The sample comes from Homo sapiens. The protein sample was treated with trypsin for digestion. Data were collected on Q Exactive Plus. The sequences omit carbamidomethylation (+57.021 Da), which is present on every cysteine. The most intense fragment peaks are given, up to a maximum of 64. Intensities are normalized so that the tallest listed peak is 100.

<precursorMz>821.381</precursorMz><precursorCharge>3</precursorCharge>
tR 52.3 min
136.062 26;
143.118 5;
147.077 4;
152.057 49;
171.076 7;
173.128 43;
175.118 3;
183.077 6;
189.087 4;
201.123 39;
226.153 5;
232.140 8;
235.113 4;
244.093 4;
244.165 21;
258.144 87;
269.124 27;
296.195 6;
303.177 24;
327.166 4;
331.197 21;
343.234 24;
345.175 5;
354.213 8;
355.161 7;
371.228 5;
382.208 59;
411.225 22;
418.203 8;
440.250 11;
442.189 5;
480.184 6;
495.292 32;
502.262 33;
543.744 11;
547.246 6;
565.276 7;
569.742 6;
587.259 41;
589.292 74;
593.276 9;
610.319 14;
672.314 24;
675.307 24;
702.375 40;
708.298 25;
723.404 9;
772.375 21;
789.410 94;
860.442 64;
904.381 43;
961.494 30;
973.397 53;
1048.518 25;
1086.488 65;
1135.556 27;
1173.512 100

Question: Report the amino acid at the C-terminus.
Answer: K = lysine.

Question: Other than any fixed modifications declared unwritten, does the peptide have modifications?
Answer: Yes. Mods: phosphorylation on S3.

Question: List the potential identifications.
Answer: AQS[Phospho]LIDLGSSSSTSSTASLSGNSPK (99%)

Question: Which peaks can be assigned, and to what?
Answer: {"171.076": "int(ST-H2O)", "173.128": "int(SL-CO)", "183.077": "b2-NH3", "189.087": "int(ST)", "201.123": "int(SL)", "226.153": "y2-H2O", "244.165": "y2", "258.144": "int(LGS)", "269.124": "b3-H3PO4", "331.197": "y3", "345.175": "int(LGSS)", "382.208": "b4-H3PO4", "480.184": "b4", "495.292": "b5-H3PO4", "502.262": "y5", "565.276": "a5", "589.292": "y6", "593.276": "b5", "610.319": "b6-H3PO4", "702.375": "y7", "708.298": "b6", "723.404": "b7-H3PO4", "772.375": "y8-NH3", "789.410": "y8", "860.442": "y9", "961.494": "y10", "1048.518": "y11", "1135.556": "y12"}

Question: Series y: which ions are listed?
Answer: y2, y3, y5, y6, y7, y8, y9, y10, y11 and y12.

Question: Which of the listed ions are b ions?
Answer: b4, b5 and b6.